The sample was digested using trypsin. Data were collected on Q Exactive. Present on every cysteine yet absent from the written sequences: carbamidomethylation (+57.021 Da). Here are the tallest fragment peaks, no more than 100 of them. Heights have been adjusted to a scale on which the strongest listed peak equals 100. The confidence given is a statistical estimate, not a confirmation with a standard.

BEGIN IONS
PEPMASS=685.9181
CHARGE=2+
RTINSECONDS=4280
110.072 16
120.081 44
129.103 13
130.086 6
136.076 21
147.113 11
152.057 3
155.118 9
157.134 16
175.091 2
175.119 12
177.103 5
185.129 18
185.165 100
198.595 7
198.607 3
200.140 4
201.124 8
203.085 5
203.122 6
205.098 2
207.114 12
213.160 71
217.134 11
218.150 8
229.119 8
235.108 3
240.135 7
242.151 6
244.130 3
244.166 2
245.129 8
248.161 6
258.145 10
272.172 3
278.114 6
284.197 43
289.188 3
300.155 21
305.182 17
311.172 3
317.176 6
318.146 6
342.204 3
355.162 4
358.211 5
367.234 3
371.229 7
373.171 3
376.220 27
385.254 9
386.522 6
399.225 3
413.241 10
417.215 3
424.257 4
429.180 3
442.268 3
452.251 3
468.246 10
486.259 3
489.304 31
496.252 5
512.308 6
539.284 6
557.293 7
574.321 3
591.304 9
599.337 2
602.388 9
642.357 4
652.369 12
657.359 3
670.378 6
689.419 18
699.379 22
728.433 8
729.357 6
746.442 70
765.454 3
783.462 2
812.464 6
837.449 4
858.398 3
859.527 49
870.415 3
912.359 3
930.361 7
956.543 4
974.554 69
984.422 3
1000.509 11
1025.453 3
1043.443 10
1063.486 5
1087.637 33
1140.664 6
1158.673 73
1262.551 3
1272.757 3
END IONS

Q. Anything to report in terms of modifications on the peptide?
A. No, none to report.

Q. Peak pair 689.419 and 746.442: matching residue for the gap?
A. The match is glycine (G): gap 57.023, residue mass 57.021.

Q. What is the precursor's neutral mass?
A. 1369.822 Da, i.e. (m/z − 1.00728) × 2.

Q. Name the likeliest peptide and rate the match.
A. VIALDLGSIIAGTK (99%)

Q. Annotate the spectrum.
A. y1-H2O+ (129.10), y1-NH3+ (130.09), y1+ (147.11), int(IA-CO) (157.13), int(IA) (185.13), a2+ (185.17), int(SI) (201.12), b2+ (213.16), int(LD) (229.12), int(LGS-H2O) (240.14), y2+ (248.16), int(LGS) (258.15), b3+ (284.20), int(ALD) (300.16), y3+ (305.18), int(LDL) (342.20), y4-H2O+ (358.21), int(LGSI) (371.23), int(DLGS) (373.17), y4+ (376.22), int(LDLG) (399.23), int(IALD) (413.24), y5+ (489.30), b5+ (512.31), y6+ (602.39), y7+ (689.42), y8-H2O+ (728.43), y8+ (746.44), y9+ (859.53), y10-H2O+ (956.54), y10+ (974.55), y11+ (1087.64), y12-H2O+ (1140.66), y12+ (1158.67)
Probable second peptide in the scan: IQSFTVPFAGFEYNYAAK, 3+, precursor 685.01. Ions: y2+ (218.15), b2+ (242.15), y3+ (289.19), y4+ (452.25), y6+ (729.36), y7+ (858.40)